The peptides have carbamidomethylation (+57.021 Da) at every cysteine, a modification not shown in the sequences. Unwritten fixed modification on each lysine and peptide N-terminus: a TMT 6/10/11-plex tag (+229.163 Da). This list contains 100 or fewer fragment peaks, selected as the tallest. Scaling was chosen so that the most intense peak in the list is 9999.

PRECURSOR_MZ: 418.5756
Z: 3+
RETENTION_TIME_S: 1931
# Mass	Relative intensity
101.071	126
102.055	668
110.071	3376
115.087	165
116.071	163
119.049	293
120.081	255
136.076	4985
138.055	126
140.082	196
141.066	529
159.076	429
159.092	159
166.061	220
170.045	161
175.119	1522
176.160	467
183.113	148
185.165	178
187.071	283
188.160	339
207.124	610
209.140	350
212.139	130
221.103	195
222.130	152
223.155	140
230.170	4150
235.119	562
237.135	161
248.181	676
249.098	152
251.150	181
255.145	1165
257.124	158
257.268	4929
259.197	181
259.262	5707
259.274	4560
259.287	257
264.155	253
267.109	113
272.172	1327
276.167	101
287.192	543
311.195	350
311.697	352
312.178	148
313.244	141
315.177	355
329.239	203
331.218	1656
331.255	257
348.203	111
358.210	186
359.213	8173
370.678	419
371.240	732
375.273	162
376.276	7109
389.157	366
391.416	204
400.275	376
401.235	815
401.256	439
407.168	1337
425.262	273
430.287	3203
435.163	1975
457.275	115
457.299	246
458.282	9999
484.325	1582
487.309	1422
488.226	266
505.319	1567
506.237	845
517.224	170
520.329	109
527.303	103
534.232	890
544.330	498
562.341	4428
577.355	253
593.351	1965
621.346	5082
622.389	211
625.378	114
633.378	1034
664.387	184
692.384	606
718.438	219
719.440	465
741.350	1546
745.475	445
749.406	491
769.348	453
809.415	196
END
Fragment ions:
- imm(E), 102.06
- imm(Y), 136.08
- internal GE-CO, 159.08
- internal GE, 187.07
- cleaved tag, 230.17
- a1, 331.22
- b1, 359.21
- y1, 376.28
- a2, 430.29
- b2, 458.28
- y2-H2O, 487.31
- y2, 505.32
- y3-H2O, 544.33
- y3, 562.34
- a3, 593.35
- b3, 621.35
- y4, 633.38
- a4, 664.39
- b4, 692.38
- b5, 749.41
Putative peptide: EVYAGEK (99%)
Mods: only the fixed ones | Formula: C51[13C]8H94N10[15N]2O17 | Calculated mass: 1252.7069 Da | Precursor mass error: -1.5 ppm | Share of listed intensity explained: 54% | Backbone bonds with an ion: 6 of 6 | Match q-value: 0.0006 | Organism: Bacillus subtilis | Observed mass: 1252.705 Da

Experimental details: Organism(s): Bacillus subtilis PY79. Conditions of this sample: strain: PY79; material: mature spores; extract: high pH reversed-phase peptide fraction; fraction: 2. Digestion protease: trypsin. The measurements were made on Orbitrap Fusion.